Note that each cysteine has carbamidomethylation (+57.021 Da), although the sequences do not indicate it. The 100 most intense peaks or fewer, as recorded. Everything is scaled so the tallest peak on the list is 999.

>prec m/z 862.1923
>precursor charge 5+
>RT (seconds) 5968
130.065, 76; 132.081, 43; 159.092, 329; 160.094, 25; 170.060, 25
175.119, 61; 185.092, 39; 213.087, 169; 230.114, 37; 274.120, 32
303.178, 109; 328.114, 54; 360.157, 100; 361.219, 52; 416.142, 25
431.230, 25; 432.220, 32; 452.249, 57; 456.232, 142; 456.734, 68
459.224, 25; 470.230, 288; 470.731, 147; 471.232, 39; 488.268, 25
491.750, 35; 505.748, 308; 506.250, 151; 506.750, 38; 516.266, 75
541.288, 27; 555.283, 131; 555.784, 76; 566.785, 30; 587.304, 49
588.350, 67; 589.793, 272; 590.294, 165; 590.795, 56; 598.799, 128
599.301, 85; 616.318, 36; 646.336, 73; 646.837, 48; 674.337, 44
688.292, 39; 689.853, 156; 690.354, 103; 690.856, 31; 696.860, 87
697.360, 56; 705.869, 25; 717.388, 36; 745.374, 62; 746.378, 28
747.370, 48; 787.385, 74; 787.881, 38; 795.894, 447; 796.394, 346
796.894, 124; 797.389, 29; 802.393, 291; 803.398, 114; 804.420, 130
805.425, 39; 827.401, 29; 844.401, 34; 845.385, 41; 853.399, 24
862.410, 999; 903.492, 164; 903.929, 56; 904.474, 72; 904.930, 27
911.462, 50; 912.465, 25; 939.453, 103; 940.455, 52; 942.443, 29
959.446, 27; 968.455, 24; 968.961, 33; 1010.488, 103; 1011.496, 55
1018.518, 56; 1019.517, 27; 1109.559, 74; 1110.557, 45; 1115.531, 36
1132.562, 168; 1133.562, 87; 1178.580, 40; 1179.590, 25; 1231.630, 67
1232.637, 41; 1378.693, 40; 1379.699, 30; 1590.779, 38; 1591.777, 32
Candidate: [+28.0313]-M[+15.9949]WK[+28.0313]ASAGHAVSITQDDGGADDWETDPDFVNDVSEK[+28.0313]EQR
Confidence: 40%
Not ruled out: -
Peak annotations: 159.092 is W immonium, 160.094 is W immonium isotope, 175.119 is y_1, 230.114 is ASA internal, 303.178 is y_2, 328.114 is DPD internal, 360.157 is PDF internal, 416.142 is QDDG internal, 432.220 is y_3, 452.249 is y_7++, 459.224 is PDFV internal, 566.785 is y_9++, 588.350 is y_4, 616.318 is y_10++, 688.292 is PDFVND internal, 689.853 is y_11++, 690.354 is y_11++ isotope, 690.856 is y_11++ 2nd isotope, 717.388 is y_5, 747.370 is y_12++, 787.385 is b_7-NH3, 795.894 is y_13++, 796.394 is y_13++ isotope, 796.894 is y_13++ 2nd isotope, 844.401 is y_14-H2O++, 853.399 is y_14++, 903.492 is y_7, 903.929 is y_15++, 959.446 is y_16-H2O++, 968.455 is y_16++, 968.961 is y_16++ isotope, 1018.518 is y_8, 1019.517 is y_8 isotope, 1115.531 is y_9-NH3, 1132.562 is y_9, 1133.562 is y_9 isotope, 1231.630 is y_10, 1232.637 is y_10 isotope, 1378.693 is y_11, 1379.699 is y_11 isotope, 1590.779 is y_13, 1591.777 is y_13 isotope

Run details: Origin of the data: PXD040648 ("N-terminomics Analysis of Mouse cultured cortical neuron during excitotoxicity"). Sample species: Mus musculus. Conditions of this sample: strain: C57BL/6; material: primary cortical neurons (embryonic, 7 days in vitro); medium: neurobasal medium with B27; extract: N-terminal peptide enrichment (TAILS); fraction: fraction 1. Proteins were subjected to digestion with trypsin. Acquisition details: instrument LTQ Orbitrap, fragmentation HCD.